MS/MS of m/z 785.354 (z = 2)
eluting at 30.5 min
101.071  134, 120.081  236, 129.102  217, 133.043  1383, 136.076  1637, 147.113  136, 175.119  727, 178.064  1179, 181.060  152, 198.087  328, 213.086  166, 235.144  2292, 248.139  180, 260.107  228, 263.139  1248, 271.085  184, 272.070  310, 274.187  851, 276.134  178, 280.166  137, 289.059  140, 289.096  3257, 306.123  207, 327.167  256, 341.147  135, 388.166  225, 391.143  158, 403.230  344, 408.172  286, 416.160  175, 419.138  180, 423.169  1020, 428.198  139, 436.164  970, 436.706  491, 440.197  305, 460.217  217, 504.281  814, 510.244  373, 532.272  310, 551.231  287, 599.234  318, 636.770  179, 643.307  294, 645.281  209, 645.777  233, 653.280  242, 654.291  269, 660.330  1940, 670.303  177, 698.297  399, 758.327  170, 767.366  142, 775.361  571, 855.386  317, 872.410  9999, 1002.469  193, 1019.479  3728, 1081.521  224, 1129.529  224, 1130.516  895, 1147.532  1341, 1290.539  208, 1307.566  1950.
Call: YVC(+57.02)QFPDQEEVR
Confidence: 99%
PTMs: carbamidomethylation on C3
Cleavages seen: 10 of 11
Measured neutral mass: 1568.693 Da
Order not shown by the fragments: Y1-V2
Fragment matches:
m/z 101.071: Q immonium
m/z 120.081: F immonium
m/z 133.043: C(cam) immonium
m/z 136.076: Y immonium
m/z 175.119: y1
m/z 213.086: PD internal
m/z 235.144: a2
m/z 248.139: QF-CO internal
m/z 260.107: VC(+57.02) internal
m/z 263.139: b2
m/z 274.187: y2
m/z 276.134: QF internal
m/z 289.096: C(+57.02)Q internal
m/z 341.147: PDQ internal
m/z 388.166: VC(+57.02)Q internal
m/z 403.230: y3
m/z 423.169: b3
m/z 428.198: y7-NH3^2+
m/z 436.164: C(+57.02)QF internal
m/z 436.706: y7^2+
m/z 510.244: y8^2+
m/z 532.272: y4
m/z 551.231: b4
m/z 599.234: PDQEE internal
m/z 643.307: y5-NH3
m/z 645.281: y10-H2O^2+
m/z 645.777: y10-NH3^2+
m/z 654.291: y10^2+
m/z 660.330: y5
m/z 670.303: a5
m/z 698.297: b5
m/z 758.327: y6-NH3
m/z 775.361: y6
m/z 855.386: y7-NH3
m/z 872.410: y7
m/z 1019.479: y8
m/z 1129.529: y9-H2O
m/z 1130.516: y9-NH3
m/z 1147.532: y9
m/z 1290.539: y10-NH3
m/z 1307.566: y10

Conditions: Recorded for this sample: run type: standard. Fragmentation used: HCD. The sample consists of synthetic peptides.